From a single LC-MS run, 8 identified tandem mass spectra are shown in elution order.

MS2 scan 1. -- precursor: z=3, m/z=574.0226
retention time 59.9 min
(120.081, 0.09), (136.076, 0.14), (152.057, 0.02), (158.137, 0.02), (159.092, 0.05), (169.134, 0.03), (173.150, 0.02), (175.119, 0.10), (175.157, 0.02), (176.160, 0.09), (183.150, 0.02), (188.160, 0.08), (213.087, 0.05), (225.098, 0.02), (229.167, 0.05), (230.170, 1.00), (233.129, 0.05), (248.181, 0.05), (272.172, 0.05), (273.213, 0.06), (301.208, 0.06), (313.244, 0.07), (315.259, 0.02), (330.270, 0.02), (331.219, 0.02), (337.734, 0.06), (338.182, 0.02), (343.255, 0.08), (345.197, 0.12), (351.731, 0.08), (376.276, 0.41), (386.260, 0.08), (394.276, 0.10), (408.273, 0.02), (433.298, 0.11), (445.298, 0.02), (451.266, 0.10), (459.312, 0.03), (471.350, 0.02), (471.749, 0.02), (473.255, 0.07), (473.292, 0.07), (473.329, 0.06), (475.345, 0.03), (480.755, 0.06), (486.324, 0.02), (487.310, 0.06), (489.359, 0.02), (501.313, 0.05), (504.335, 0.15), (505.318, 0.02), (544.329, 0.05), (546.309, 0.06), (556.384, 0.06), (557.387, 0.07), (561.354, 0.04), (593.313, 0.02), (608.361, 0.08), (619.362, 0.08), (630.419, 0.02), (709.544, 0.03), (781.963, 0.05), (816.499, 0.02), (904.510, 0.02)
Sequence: (+229.16)-DK(+229.16)IWVDQK(+229.16) at M+1
How sure: 90%
Backbone bonds with an ion: 7 of 7
Fragment annotation: 376.276 -> y1; 504.335 -> y2; 619.362 -> y3; 904.510 -> y5; 345.197 -> b1; 351.731 -> b2++; 408.273 -> b3++; 501.313 -> b4++; 608.361 -> b6++; 486.324 -> y2-H2O; 487.310 -> y2-NH3; 159.092 -> Imm-W; 230.170 -> cleaved tag

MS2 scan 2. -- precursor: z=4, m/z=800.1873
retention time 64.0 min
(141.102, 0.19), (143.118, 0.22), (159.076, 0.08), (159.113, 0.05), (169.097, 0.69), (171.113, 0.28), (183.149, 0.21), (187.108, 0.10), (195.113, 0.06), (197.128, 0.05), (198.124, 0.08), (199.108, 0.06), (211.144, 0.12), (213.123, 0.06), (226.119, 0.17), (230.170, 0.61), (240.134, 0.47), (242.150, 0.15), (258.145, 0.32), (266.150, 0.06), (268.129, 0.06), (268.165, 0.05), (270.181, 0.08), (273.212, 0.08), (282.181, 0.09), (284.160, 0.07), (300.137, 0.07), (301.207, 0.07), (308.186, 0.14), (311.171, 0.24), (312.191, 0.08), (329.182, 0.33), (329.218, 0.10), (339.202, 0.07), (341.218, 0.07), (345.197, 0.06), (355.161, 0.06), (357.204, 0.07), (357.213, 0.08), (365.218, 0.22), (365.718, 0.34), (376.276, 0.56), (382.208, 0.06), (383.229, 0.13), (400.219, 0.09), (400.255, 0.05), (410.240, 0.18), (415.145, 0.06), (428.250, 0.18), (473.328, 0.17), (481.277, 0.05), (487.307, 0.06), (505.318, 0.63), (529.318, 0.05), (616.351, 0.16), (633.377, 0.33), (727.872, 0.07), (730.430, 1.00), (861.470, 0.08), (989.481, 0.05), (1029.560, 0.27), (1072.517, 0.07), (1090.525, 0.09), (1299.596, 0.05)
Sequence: VSAVAVAPTSVHSSVGHTPIATVPAMPQEK(+229.16)
How sure: 90%
Backbone bonds with an ion: 10 of 29
Fragment annotation: 376.276 -> y1; 505.318 -> y2; 633.377 -> y3; 730.430 -> y4; 365.718 -> y4++; 861.470 -> y5; 1029.560 -> y7; 187.108 -> b2; 258.145 -> b3; 357.213 -> b4; 428.250 -> b5; 487.307 -> y2-H2O; 616.351 -> y3-NH3; 308.186 -> y3-H2O++; 357.204 -> y4-NH3++; 169.097 -> b2-H2O; 240.134 -> b3-H2O; 339.202 -> b4-H2O; 410.240 -> b5-H2O; 159.113 -> a2; 329.218 -> a4; 400.255 -> a5; 143.118 -> int(AV-CO); 159.076 -> int(SA); 171.113 -> int(AV); 183.149 -> int(PI-CO); 197.128 -> int(VP); 198.124 -> int(PQ-CO); 199.108 -> int(PT); 211.144 -> int(PI); 226.119 -> int(PQ); 242.150 -> int(AVA); 268.165 -> int(VAP); 270.181 -> int(VAV); 282.181 -> int(PIA); 300.137 -> int(PAM); 312.191 -> int(TPI); 329.182 -> int(SAVA); 341.218 -> int(AVAV); 355.161 -> int(PQE); 383.229 -> int(TPIA); 230.170 -> cleaved tag

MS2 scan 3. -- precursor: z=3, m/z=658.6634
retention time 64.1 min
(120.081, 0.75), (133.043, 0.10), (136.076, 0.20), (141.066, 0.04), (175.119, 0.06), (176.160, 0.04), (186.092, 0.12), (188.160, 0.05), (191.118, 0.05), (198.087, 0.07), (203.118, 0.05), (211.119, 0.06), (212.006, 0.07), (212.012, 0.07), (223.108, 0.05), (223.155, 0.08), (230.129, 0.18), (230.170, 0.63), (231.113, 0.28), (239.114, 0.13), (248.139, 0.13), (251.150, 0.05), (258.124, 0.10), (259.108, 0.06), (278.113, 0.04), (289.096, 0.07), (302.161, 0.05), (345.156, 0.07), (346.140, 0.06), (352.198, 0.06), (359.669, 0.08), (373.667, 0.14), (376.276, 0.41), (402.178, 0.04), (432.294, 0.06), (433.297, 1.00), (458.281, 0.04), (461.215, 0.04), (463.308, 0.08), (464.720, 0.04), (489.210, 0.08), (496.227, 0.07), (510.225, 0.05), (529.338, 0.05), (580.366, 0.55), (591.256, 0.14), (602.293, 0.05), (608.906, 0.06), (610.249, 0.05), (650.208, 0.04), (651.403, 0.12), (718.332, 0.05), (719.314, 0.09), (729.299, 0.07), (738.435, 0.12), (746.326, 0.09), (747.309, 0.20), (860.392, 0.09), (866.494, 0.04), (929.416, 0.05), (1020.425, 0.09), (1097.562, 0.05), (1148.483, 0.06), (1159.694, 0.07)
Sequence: QFSYTHIC(+57.02)AGASAFGK(+229.16)
How sure: 90%
Backbone bonds with an ion: 7 of 15
Fragment annotation: 376.276 -> y1; 433.297 -> y2; 580.366 -> y3; 651.403 -> y4; 738.435 -> y5; 866.494 -> y7; 1097.562 -> y9; 258.124 -> b2-H2O; 259.108 -> b2-NH3; 345.156 -> b3-H2O; 346.140 -> b3-NH3; 610.249 -> b5-NH3; 746.326 -> b6-H2O; 747.309 -> b6-NH3; 373.667 -> b6-H2O++; 860.392 -> b7-NH3; 1020.425 -> b8-NH3; 510.225 -> b8-H2O++; 1148.483 -> b10-NH3; 248.139 -> a2; 211.119 -> int(TH-CO); 223.155 -> int(HI-CO); 239.114 -> int(TH); 251.150 -> int(HI); 289.096 -> int(C(+57.02)AG); 352.198 -> int(THI); 402.178 -> int(YTH); 489.210 -> int(SYTH); 120.081 -> Imm-F; 133.043 -> Imm-C(cam); 136.076 -> Imm-Y; 230.170 -> cleaved tag

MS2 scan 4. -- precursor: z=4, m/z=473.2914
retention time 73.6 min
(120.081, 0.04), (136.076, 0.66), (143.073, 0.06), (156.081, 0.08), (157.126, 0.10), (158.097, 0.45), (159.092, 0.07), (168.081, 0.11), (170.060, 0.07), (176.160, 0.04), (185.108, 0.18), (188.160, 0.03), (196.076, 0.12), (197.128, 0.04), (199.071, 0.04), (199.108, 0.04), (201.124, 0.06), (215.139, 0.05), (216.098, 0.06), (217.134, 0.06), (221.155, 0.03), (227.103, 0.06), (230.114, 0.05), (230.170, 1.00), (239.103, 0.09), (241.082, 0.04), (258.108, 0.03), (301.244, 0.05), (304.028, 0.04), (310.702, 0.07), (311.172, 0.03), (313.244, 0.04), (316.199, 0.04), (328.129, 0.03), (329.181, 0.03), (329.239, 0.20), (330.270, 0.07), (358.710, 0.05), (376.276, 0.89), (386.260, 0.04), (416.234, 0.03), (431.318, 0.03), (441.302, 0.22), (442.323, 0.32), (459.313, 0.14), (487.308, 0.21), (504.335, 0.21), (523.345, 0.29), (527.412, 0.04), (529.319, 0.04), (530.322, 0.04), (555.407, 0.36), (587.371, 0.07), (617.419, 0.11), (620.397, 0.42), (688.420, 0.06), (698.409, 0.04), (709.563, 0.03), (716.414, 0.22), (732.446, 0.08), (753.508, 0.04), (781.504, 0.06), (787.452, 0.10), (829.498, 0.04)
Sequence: K(+229.16)TQEILSQLPFK(+229.16)
How sure: 90%
Backbone bonds with an ion: 7 of 11
Fragment annotation: 376.276 -> y1; 523.345 -> y2; 620.397 -> y3; 310.702 -> y3++; 459.313 -> b2; 587.371 -> b3; 716.414 -> b4; 358.710 -> b4++; 829.498 -> b5; 441.302 -> b2-H2O; 221.155 -> b2-H2O++; 698.409 -> b4-H2O; 330.270 -> a1; 431.318 -> a2; 688.420 -> a4; 311.172 -> int(LSQ-H2O); 329.181 -> int(LSQ); 120.081 -> Imm-F; 230.170 -> cleaved tag

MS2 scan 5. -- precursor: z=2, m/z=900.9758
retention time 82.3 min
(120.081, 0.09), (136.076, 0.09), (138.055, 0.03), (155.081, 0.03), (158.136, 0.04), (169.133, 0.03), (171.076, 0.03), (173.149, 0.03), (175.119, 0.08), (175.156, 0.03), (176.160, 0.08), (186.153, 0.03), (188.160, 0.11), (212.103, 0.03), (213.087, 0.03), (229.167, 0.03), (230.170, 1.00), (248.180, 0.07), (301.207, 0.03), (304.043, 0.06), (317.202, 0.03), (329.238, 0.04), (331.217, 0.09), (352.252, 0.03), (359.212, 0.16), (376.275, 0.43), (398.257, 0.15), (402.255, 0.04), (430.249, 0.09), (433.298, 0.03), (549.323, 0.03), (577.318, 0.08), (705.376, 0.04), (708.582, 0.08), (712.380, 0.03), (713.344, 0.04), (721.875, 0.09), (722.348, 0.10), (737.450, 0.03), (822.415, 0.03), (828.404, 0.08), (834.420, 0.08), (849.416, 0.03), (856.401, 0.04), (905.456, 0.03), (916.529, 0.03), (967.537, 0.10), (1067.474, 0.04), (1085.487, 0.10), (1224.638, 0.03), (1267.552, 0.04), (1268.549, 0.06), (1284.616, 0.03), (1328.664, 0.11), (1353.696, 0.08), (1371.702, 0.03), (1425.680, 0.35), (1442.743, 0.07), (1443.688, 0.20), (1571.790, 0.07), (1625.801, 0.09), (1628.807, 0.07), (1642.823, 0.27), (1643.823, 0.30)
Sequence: (+229.16)-EAFQEALAAAGDK(+229.16) with a sodium ion in place of a proton (+21.982 Da) (unlocalised)
How sure: 90%
Fragment annotation: 376.275 -> y1; 712.380 -> y5; 967.537 -> y8; 1224.638 -> y10; 1371.702 -> y11; 1442.743 -> y12; 721.875 -> y12++; 359.212 -> b1; 430.249 -> b2; 577.318 -> b3; 705.376 -> b4; 834.420 -> b5; 905.456 -> b6; 1425.680 -> b12; 1353.696 -> y11-H2O; 331.217 -> a1; 402.255 -> a2; 549.323 -> a3; 120.081 -> Imm-F; 230.170 -> cleaved tag

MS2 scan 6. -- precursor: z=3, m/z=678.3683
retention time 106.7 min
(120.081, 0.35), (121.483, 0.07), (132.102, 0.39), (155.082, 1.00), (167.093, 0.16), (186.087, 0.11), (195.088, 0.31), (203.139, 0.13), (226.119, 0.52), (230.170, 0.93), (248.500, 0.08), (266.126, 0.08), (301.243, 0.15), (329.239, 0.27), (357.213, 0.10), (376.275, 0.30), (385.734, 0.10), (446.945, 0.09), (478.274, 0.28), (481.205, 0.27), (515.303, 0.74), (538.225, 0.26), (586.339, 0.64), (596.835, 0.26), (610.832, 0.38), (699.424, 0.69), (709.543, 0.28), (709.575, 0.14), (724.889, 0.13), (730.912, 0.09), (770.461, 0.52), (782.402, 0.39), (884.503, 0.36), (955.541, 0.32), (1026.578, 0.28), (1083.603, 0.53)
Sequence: (+229.16)-VADALANAAGHLDDLPGAL
How sure: 99%
Backbone bonds with an ion: 15 of 18 | Specificity: one end was not made by the enzyme
Fragment annotation: 132.102 -> y1; 203.139 -> y2; 357.213 -> y4; 329.239 -> b1; 515.303 -> b3; 586.339 -> b4; 699.424 -> b5; 770.461 -> b6; 884.503 -> b7; 955.541 -> b8; 1026.578 -> b9; 1083.603 -> b10; 610.832 -> b11++; 724.889 -> b13++; 782.402 -> b14++; 301.243 -> a1; 155.082 -> int(PG); 167.093 -> int(GH-CO); 186.087 -> int(AN); 195.088 -> int(GH); 226.119 -> int(PGA); 266.126 -> int(AGH); 481.205 -> int(HLDD); 230.170 -> cleaved tag

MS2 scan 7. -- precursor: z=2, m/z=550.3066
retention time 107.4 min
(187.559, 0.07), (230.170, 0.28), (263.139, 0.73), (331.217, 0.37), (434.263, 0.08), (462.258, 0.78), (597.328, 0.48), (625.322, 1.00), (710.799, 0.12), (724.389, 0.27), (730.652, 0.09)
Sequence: (+229.16)-TMYVIPF
How sure: 98%
Backbone bonds with an ion: 5 of 6 | Specificity: one end was not made by the enzyme
Fragment annotation: 263.139 -> y2; 331.217 -> b1; 462.258 -> b2; 625.322 -> b3; 724.389 -> b4; 434.263 -> a2; 597.328 -> a3; 230.170 -> cleaved tag

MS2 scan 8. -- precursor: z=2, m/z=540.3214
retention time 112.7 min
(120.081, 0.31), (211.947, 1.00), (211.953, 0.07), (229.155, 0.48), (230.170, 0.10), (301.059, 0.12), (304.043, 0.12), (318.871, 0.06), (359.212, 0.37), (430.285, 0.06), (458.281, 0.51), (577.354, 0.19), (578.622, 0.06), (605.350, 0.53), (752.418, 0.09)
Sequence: (+229.16)-EVFFVPL
How sure: 99%
Backbone bonds with an ion: 5 of 6 | Specificity: one end was not made by the enzyme
Fragment annotation: 229.155 -> y2; 359.212 -> b1; 458.281 -> b2; 605.350 -> b3; 752.418 -> b4; 430.285 -> a2; 577.354 -> a3; 120.081 -> Imm-F; 230.170 -> cleaved tag

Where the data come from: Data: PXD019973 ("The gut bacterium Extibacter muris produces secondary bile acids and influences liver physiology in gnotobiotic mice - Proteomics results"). The material is from Mus musculus. Sample conditions: material: liver. Peptides were produced with trypsin as the protease. Data were collected on Q Exactive HF.